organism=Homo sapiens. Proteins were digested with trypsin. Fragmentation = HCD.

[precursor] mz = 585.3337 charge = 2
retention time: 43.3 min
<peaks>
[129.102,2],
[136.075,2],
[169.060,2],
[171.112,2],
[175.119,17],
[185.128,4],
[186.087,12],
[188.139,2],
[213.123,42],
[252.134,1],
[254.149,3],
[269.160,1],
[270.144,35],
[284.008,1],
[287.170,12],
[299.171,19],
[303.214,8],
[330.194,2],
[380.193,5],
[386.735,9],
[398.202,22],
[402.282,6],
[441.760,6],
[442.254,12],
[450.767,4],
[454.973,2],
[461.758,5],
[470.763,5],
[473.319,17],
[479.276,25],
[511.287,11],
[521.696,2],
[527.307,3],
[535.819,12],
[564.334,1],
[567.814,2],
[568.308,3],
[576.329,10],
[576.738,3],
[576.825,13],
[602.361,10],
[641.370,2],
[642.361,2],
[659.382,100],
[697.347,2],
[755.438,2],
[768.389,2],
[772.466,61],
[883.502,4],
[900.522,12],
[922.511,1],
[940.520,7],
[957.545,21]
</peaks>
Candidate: (+42.01)-GLGQLGEAVKR - 99%
Formula: C50H88N16O16
Monoisotopic mass: 1168.6564 Da
Precursor mass error: -3.1 ppm
Intensity explained: 93%
Bonds covered: 10 of 10
Observed mass: 1168.653 Da
Order not fixed by the main ion series: none
Marked peaks: int. LG at 171.112; y1 at 175.119; a2 at 185.128; int. GQ at 186.087; b2 at 213.123; b3-18 at 252.134; b3 at 270.144; int. LGQ at 299.171; y2 at 303.214; y6^2 at 330.194; b4-18 at 380.193; y7^2 at 386.735; b4 at 398.202; y3 at 402.282; y8-18^2 at 441.760; y8-17^2 at 442.254; y8^2 at 450.767; y9-17^2 at 470.763; y4 at 473.319; y9^2 at 479.276; b5 at 511.287; y10-17^2 at 527.307; y10^2 at 535.819; b6 at 568.308; precursor-18^2 at 576.329; precursor-17^2 at 576.825; y5 at 602.361; y6-18 at 641.370; y6-17 at 642.361; y6 at 659.382; b7 at 697.347; y7-17 at 755.438; b8 at 768.389; y7 at 772.466; y8-17 at 883.502; y8 at 900.522; y9-17 at 940.520; y9 at 957.545